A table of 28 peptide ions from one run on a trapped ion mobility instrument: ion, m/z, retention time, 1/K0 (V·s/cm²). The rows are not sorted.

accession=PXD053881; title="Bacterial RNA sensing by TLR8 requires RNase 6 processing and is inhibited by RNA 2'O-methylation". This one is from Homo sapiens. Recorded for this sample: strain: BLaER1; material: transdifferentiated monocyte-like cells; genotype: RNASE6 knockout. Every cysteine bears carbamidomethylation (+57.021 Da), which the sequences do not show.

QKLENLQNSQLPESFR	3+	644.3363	46.7	0.838
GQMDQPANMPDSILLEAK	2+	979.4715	71.6	1.136
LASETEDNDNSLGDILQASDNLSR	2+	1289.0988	76.8	1.270
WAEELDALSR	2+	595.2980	58.1	0.875
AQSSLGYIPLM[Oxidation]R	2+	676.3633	52.9	0.959
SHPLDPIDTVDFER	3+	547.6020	59.2	0.781
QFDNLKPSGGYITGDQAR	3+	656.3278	41.4	0.841
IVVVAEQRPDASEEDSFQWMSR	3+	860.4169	67.6	0.947
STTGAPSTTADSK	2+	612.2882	6.1	0.900
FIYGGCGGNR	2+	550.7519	19.2	0.852
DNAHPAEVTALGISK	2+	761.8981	35.8	1.006
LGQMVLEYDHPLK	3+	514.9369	52.6	0.796
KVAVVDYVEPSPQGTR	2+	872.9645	35.3	1.067
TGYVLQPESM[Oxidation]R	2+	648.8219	26.4	0.935
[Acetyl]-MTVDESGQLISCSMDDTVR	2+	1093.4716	74.3	1.200
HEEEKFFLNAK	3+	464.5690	23.7	0.750
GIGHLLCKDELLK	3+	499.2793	43.2	0.803
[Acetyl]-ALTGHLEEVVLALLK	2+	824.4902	94.7	1.172
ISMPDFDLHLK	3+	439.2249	71.6	0.759
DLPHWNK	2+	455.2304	23.5	0.797
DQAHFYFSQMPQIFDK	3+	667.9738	80.9	0.854
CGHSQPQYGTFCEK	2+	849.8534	14.6	1.036
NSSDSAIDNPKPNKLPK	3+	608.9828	12.7	0.836
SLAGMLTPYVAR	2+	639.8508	71.2	0.942
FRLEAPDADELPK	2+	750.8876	55.2	1.013
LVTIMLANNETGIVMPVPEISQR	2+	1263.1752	87.7	1.306
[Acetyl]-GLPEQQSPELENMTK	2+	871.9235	55.9	1.075
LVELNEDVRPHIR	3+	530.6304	36.6	0.860